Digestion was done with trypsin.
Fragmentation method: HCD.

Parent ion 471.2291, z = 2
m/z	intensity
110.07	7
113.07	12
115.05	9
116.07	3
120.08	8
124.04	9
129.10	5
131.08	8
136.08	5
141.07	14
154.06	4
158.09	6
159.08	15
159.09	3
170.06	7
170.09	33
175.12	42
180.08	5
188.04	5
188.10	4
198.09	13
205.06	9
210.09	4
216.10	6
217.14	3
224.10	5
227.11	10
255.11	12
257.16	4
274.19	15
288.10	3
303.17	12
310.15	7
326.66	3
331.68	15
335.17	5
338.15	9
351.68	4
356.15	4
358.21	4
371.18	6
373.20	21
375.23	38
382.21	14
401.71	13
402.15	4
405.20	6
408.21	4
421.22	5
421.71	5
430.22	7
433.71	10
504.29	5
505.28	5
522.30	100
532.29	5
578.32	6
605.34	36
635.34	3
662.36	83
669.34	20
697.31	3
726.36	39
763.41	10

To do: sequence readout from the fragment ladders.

The precursor is at m/z 471.2291, its charge is 2+, and its neutral mass is 940.444 Da.

We read the y series from the C-terminus, starting from water plus a proton (19.018):
y1 175.12: +156.10 = R
y2 274.19: +99.07 = V
y3 375.23: +101.04 = T
y4 522.30: +147.07 = F
y5 669.34: +147.04 = M(+15.99)
y6 726.36: +57.02 = G
From the last y ion up to MH+: 215.09 = perhaps N + T, or Q + S (order unknown)

The b ions, taken from the N-terminus, build up from a proton (1.007):
b(n) 115.05: +114.04 = possibly N, or G + G
b(n) 216.10: +101.05 = T

Putting the steps together: [114.04 Da]TGM[Oxidation]FTVR. This is not a full sequence.

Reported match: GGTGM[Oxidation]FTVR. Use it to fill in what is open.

Gap 114.04 -> GG (114.043)
Calculated mass 940.444 Da; observed 940.444 Da.

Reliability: confident
Peak assignments: [(115.05, "b2"), (120.08, "Imm-F"), (131.08, "internal-GT-CO"), (141.07, "internal-GT-H2O"), (158.09, "y1-NH3"), (159.08, "internal-GT"), (175.12, "y1"), (188.10, "a3"), (198.09, "b3-H2O"), (205.06, "internal-GM[Oxidation]"), (216.10, "b3"), (255.11, "b4-H2O"), (257.16, "y2-NH3"), (274.19, "y2"), (303.17, "y5-CH4SO(2+)"), (326.66, "y5-NH3(2+)"), (335.17, "y5(2+)"), (356.15, "b5-CH4SO"), (358.21, "y3-NH3"), (375.23, "y3"), (402.15, "b5-H2O"), (405.20, "y7-H2O(2+)"), (433.71, "y8-H2O(2+)"), (504.29, "y4-H2O"), (522.30, "y4"), (605.34, "y5-CH4SO"), (662.36, "y6-CH4SO"), (669.34, "y5"), (726.36, "y6"), (763.41, "y7-CH4SO")]